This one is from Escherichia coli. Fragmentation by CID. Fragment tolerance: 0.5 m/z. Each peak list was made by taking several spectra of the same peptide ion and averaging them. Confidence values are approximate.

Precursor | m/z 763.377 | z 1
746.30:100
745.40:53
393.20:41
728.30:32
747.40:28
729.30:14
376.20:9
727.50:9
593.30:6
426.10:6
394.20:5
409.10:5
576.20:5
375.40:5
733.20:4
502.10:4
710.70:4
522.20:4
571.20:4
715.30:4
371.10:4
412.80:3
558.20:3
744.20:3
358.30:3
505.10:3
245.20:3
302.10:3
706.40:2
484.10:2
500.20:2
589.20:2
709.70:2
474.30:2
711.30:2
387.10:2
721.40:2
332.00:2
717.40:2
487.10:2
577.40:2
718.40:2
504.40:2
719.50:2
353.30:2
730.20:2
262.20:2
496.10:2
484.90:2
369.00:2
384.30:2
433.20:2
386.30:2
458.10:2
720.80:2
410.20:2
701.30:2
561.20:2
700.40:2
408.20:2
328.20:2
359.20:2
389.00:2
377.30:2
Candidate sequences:
1. GLAEMSR 99%
Modifications: none | Chemical formula: C30H54N10O11S | Monoisotopic mass: 762.3694 Da | Explained intensity: 48% | Order taken from the database: G1-E4, M5-R7
Assignments:
| m/z | ion |
|---|---|
| 376.20 | y3-NH3 |
| 377.30 | y3-NH3 isotope |
| 393.20 | y3 |
| 394.20 | y3 isotope |
| 745.40 | precursor-H2O |
| 746.30 | precursor-NH3 |